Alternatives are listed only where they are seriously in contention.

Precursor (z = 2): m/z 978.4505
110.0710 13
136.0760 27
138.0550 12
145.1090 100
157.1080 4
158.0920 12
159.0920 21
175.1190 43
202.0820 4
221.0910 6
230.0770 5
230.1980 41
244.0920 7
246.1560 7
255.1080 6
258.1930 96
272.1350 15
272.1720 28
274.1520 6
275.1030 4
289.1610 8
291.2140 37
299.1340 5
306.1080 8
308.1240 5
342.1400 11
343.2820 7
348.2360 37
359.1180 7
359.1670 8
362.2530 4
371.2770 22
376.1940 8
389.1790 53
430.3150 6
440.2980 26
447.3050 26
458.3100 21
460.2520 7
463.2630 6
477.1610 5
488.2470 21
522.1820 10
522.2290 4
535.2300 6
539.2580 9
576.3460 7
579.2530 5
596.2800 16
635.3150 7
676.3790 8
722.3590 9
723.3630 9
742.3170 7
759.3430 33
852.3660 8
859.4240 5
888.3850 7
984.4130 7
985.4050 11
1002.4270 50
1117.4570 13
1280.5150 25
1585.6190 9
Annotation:
145.11	cleaved tag
258.19	b1
1002.43	y8
175.12	y1
230.20	a1
759.34	y6
136.08	Imm-Y
440.30	b3-H2O
1280.52	y10
371.28	b2
159.09	Imm-W
458.31	b3
596.28	y5
272.14	y2-NH3
1117.46	y9
158.09	y1-NH3
985.41	y8-NH3
522.18	int YDNE
1585.62	y12
539.26	y4
289.16	y2
306.11	int SW[Dioxidation]
676.38	b4
376.19	y3
359.17	y3-NH3
888.39	y7
984.41	y8-H2O
244.09	int NE
359.12	int DNE
742.32	y6-NH3
343.28	a2
430.32	a3
221.09	int YG
579.25	y5-NH3
308.12	int GYS
230.08	int DN
522.23	y4-NH3
157.11	y1-H2O
202.08	int SN
Proposed sequence: [iTRAQ4plex]-LISW[Dioxidation]YDNEYGYSNR
P(correct): 90%
Modified residues: an iTRAQ 4-plex tag on the N-terminus and dioxidation on W4 | Chemical formula: C85[13C]3H122N21[15N]O29 | Mass error: +2.3 ppm | Share of listed intensity explained: 68% | Backbone bonds with an ion: 13 of 13

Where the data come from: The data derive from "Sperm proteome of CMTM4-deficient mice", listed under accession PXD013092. Sample organism: Mus musculus. Conditions of this sample: material: sperm; itraq mix: Cmtm4 knockout and wild type. Digestion: trypsin. The instrument used was Q Exactive.